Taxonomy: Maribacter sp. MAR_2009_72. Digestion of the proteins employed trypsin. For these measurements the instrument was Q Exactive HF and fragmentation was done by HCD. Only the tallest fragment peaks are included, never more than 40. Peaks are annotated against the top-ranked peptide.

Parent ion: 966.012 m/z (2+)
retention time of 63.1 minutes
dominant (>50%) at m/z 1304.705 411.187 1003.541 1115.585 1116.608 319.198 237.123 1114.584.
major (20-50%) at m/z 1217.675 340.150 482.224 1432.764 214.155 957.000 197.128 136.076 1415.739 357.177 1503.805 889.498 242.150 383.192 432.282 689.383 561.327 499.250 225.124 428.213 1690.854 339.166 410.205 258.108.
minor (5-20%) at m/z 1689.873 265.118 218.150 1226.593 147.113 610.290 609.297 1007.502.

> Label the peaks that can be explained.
{"y1+ +K": 147.113, "y2+ +A": 218.150, "y3+ +T": 319.198, "y4+ +I": 432.282, "y5+ +E": 561.327, "y6+ +Q": 689.383, "y8+ +SL": 889.498, "y9+ +N": 1003.541, "y11+ +TI": 1217.675, "y12+ +S": 1304.705, "y13+ +Q": 1432.764, "y14+ +A": 1503.805, "y16+ +DA": 1689.873, "b2+ +QL": 242.150, "b3+ +D": 357.177, "b4+ +A": 428.213, "b5+ +A": 499.250, "y13-NH3+": 1415.739, "b2-NH3+": 225.124, "b3-H2O+": 339.166, "b3-NH3+": 340.150, "b4-H2O+": 410.205, "b4-NH3+": 411.187, "b5-NH3+": 482.224, "b6-H2O+": 609.297, "a2+": 214.155, "precursor-H2O++": 957.000, "internal-QE": 258.108}

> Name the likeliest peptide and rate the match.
{"QLDAAQSTINSLQEITAK": 0.99}

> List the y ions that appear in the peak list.
y1, y2, y3, y4, y5, y6, y8, y9, y11, y12, y13, y14 and y16.